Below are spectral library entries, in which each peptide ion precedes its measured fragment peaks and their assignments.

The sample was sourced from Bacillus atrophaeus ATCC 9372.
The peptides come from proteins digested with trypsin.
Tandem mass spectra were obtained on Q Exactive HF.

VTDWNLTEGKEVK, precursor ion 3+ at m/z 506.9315
790.429   100 y7 / 159.091   89 Imm-W / 173.128   84 a2 / 244.165   66 / 128.107   62 / 1017.552   53 y9 /
147.112   50 y1 / 903.511   50 y8 / 129.102   49 y1-H2O / 201.122   47 b2 / 246.181   45 y2 / 302.112   42 internal DW /
274.118   41 internal DW-CO / 602.823   38 y10++ isotope / 560.339   37 y5 / 689.381   36 y6 / 710.355   35 y12++ / 602.320   35 y10++ /
659.834   33 y11++ / 416.154   28 internal DWN / 284.102   26 / 301.130   23 internal WN / 1000.525   22 y9-NH3 / 130.086   21 y1-NH3 /
416.214   18 internal TEGK / 375.224   17 y3 / 416.708   17 / 130.065   16 / 772.394   15 / 593.808   15 y10-NH3++ /
719.318   14 / 644.320   14 / 517.202   13 internal TDWN / 357.212   13 y3-H2O / 226.154   13 / 155.118   12 /
630.304   12 / 183.112   12 b2-H2O / 132.080   12 / 187.086   12 / 138.091   12 / 217.081   12 internal TD /
473.254   11 / 671.366   11 y6-H2O / 701.846   11 y12-NH3++ / 143.045   10 / 403.160   10 internal TDW / 425.218   10 /
630.820   10 / 701.357   9 y12-H2O++ / 510.258   9 / 509.280   9 y9++ / 545.255   9 / 200.138   9 internal NL-CO /
651.323   9 y11-NH3++ / 228.133   9 internal NL / 298.138   9 b3-H2O / 1203.621   8 / 120.081   8 / 566.264   8 /
472.756   8 / 871.443   8 / 175.119   8 / 851.424   8 / 171.076   7 / 111.092   7 /
159.077   7 / 1174.527   7 / 186.123   7 internal GK / 189.086   7 internal TD-CO / 419.996   7 / 414.227   7 /
736.349   7 / 110.071   7 / 885.510   7 / 129.065   7 / 655.304   7 / 199.180   6 /
481.762   6 / 1073.481   6 / 585.284   6 / 1019.540   6 / 417.681   6 / 221.127   6 /
529.234   6 / 574.785   6 / 360.162   5 / 1057.521   5 / 136.075   5 / 431.162   5 /
170.060   5 / 832.399   5 / 754.365   5 / 316.151   5 b3 / 658.338   5 / 503.317   5 y4 /
411.220   5 / 444.205   5 internal EGKE / 214.096   5 / 622.317   5
P(correct): 0.99